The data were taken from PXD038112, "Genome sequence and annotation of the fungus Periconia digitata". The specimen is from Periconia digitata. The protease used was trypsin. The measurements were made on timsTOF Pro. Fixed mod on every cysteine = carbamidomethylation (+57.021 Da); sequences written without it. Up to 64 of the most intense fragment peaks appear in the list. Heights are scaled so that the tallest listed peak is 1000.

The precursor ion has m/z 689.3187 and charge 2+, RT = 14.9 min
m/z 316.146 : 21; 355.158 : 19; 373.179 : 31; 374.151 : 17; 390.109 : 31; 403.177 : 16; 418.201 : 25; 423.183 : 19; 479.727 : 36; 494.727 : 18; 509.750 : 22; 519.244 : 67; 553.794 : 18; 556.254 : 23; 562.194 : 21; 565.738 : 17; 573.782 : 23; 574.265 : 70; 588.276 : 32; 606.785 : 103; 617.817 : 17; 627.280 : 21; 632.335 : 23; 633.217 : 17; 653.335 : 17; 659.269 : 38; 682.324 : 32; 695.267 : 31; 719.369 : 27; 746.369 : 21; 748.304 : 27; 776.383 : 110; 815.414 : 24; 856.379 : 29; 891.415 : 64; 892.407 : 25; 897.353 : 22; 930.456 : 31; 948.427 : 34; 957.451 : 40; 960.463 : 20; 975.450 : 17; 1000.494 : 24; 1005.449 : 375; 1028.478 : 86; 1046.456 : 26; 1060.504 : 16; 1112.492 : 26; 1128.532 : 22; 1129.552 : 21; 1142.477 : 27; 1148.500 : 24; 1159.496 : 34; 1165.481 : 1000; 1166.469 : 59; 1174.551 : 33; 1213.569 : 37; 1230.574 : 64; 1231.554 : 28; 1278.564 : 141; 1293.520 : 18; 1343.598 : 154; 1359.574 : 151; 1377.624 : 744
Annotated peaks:
418.201,y4+
519.244,y5+
632.335,y6+
719.369,y7+
776.383,y8+
891.415,y9+
948.427,y10+
1005.449,y11+
1165.481,y12+
1278.564,y13+
659.269,b7+
960.463,b10+
494.727,y11-NH3++
1377.624,parent+
Interpretation: VICGGDGSLTGADR, probability 99%
PTMs: only the fixed ones
Precursor mass error: -9.1 ppm
Explained intensity: 61%
Bond coverage: 10 of 13
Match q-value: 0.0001
Observed mass: 1376.623 Da
Cleavage: one end was not made by the enzyme